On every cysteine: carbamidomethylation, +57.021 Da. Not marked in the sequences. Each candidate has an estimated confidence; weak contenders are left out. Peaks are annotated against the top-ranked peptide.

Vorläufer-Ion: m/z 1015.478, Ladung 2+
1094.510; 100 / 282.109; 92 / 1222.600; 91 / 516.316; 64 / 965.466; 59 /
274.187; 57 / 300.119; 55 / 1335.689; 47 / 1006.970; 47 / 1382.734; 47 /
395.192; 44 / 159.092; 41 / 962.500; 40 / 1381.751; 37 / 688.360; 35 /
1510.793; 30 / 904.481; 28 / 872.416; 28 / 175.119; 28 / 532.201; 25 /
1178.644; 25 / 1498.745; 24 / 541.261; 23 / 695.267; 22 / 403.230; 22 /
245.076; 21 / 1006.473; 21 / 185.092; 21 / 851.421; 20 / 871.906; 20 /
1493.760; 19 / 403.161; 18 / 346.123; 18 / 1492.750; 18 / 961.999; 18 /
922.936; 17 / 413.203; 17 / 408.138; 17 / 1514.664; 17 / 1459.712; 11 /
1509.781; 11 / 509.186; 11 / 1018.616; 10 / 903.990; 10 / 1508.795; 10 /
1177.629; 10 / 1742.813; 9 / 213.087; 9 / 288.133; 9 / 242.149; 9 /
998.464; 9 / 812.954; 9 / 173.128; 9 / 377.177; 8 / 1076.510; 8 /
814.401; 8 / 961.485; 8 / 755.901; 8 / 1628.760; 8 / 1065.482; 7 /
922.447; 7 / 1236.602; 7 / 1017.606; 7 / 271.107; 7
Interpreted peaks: immonium W (159.092); y1 (175.119); DE internal (245.076); y2 (274.187); b2 (288.133); TDE internal (346.123); b3 (403.161); y3 (403.230); DEY internal (408.138); TDEY internal (509.186); y4 (516.316); b4 (532.201); y6 (688.360); b5 (695.267); y13^2+ (814.401); y7 (851.421); y14^2+ (871.906); y15^2+ (922.447); y8 (965.466); prec-H2O^2+ (1006.473); prec-NH3^2+ (1006.970); b8 (1065.482); y9-H2O (1076.510); y9 (1094.510); y10 (1222.600); y11 (1335.689); y12 (1498.745); b12 (1514.664); y14 (1742.813)
What it could be:
- WTDEYLKENYGDLEVR	secure, 99%
Molecular formula: C91H132N22O31 | Theoretical neutral mass: 2028.9429 Da | Share of listed intensity explained: 55% | Bonds covered: 14 of 15 | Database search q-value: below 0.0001 | Organism: Nematostella vectensis | Observed mass: 2028.941 Da | Residues whose order the peaks leave open: G11-D12

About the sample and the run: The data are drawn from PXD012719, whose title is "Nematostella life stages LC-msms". The sample originates from Nematostella vectensis. Enzymatic digestion was performed using trypsin. How were the spectra acquired? On Q Exactive, using HCD.